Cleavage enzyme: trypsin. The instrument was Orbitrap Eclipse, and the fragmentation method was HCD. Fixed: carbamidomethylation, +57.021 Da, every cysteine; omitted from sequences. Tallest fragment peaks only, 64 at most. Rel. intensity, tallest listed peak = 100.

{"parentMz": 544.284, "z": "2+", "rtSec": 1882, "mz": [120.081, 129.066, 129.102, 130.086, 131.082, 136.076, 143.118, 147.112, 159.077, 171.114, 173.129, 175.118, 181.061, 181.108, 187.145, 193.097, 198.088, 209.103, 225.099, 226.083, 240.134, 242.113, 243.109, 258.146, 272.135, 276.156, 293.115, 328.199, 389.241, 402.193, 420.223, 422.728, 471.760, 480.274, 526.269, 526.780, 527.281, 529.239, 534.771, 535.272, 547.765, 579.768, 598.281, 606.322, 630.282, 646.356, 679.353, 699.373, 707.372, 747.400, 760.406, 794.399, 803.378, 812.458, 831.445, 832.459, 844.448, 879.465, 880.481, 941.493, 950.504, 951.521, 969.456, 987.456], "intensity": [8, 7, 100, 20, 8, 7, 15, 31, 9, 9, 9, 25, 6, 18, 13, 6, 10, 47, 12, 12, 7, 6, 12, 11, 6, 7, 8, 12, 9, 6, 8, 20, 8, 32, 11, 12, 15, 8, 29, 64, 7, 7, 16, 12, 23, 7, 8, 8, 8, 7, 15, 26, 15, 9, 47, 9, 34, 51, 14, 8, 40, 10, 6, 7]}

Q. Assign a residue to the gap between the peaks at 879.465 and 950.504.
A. Taking the difference yields 71.039, in agreement with alanine (A), residue mass 71.037.

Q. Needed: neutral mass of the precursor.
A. Subtract 1.00728 from the m/z and multiply the result by 2: 1086.553 Da.

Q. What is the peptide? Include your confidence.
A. HASLQTFQR
Posterior probability: 99%

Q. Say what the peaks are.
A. imm F = 120.081, y1 = 175.118, a2 = 181.108, b2 = 209.103, y5 = 679.353, y7 = 879.465, y8 = 950.504

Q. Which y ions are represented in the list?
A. y1, y5, y7 and y8.

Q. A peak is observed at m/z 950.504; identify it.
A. It is y8 at m/z 950.504: the last 8 residues (ASLQTFQR), charge 1+.

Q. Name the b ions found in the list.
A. b2.

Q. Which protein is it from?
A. Gem-associated protein 5 (Gemin5, A0A9J7GHQ5), residues 1361 to 1369 (shared; other genes: 2).